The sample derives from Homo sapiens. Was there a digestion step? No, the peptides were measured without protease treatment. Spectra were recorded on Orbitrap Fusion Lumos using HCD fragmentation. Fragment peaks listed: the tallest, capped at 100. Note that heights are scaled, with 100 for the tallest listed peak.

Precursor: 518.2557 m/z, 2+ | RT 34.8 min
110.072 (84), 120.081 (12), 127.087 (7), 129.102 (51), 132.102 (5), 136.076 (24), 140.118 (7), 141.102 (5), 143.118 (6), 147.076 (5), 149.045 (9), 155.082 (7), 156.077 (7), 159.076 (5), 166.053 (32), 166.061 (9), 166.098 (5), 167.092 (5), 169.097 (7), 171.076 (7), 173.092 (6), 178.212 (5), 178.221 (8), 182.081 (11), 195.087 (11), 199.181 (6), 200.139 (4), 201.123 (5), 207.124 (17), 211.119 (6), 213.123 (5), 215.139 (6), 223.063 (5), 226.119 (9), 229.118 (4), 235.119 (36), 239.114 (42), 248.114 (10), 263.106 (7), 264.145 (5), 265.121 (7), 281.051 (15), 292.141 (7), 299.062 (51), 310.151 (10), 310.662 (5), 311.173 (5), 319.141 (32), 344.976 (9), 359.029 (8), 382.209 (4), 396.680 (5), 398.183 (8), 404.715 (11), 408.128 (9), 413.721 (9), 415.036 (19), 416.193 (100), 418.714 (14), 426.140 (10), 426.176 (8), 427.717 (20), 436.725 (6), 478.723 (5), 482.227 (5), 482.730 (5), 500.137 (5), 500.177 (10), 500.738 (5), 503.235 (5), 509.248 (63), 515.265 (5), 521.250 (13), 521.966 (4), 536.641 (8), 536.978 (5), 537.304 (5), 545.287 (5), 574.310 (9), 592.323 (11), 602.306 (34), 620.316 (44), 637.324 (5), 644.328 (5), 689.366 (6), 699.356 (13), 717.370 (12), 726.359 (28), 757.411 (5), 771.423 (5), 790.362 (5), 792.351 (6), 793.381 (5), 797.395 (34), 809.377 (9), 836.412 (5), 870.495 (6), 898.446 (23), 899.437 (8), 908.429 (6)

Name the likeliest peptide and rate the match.
HTAPNVPHY, 99%

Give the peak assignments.
182.08 -> y1+ | 319.14 -> y2+ | 416.19 -> y3+ | 515.27 -> y4+ | 726.36 -> y6+ | 797.40 -> y7+ | 898.45 -> y8+ | 239.11 -> b2+ | 310.15 -> b3+ | 521.25 -> b5+ | 620.32 -> b6+ | 310.66 -> b6++ | 717.37 -> b7+ | 427.72 -> b8++ | 398.18 -> y3-H2O+ | 292.14 -> b3-H2O+ | 503.24 -> b5-H2O+ | 602.31 -> b6-H2O+ | 699.36 -> b7-H2O+ | 836.41 -> b8-H2O+ | 418.71 -> b8-H2O++ | 211.12 -> a2+ | 592.32 -> a6+ | 509.25 -> parent-H2O++ | 141.10 -> int. AP-CO | 155.08 -> int. TA-H2O | 169.10 -> int. AP | 173.09 -> int. TA | 207.12 -> int. PH-CO | 235.12 -> int. PH | 311.17 -> int. PNV | 382.21 -> int. APNV | 545.29 -> int. PNVPH | 110.07 -> imm H | 136.08 -> imm Y

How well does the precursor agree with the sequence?
The computed m/z is 518.2540; the error is therefore +3.3 ppm.

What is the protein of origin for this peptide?
Methionine aminopeptidase 1 (METAP1, P53582), residues 301 to 309.

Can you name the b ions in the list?
b2, b3, b5, b6, b7 and b8.